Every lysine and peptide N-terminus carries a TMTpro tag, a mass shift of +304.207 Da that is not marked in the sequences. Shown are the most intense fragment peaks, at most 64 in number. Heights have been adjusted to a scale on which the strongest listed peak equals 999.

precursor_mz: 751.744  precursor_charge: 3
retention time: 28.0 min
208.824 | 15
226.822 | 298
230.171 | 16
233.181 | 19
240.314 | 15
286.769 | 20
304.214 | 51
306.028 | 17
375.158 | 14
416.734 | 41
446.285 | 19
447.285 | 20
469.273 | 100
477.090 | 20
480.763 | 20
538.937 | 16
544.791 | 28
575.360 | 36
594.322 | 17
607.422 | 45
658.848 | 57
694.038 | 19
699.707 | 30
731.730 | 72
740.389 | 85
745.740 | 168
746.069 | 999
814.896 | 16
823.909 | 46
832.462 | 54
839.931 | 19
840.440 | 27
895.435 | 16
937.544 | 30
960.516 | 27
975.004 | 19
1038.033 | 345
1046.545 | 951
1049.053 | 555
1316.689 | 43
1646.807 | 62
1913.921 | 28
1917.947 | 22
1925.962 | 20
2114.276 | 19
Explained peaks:
607.422	y2
304.214	y2²⁺
937.544	y5
469.273	y5²⁺
839.931	y11²⁺
575.360	b2
832.462	b4
416.734	b4²⁺
960.516	b5
480.763	b5²⁺
544.791	b6²⁺
594.322	b7²⁺
1316.689	b8
658.848	b8²⁺
1646.807	b11
823.909	b11²⁺
814.896	b11-H2O²⁺
745.740	precursor-H2O³⁺
746.069	precursor-NH3³⁺
Hits:
- NRQEQQVENSEKR (confidence 0.99)
Chemical formula: C80[13C]14H159N27[15N]4O32
From protein: Uncharacterized protein (Bd2726, Q6MJP4)
Location: 560-572
Residues whose order the peaks leave open: N1-R2, Q3-E4, N9-E11, K12-R13

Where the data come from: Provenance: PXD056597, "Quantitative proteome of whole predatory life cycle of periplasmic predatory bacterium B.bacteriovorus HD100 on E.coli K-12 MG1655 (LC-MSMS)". This sample is of Bdellovibrio bacteriovorus HD100 origin. The sample: strain: HD100 and K-12 MG1655; material: cell pellet; genotype: wild type; medium: Ca/HEPES buffer. Protease: trypsin. MS used: Orbitrap Fusion Lumos.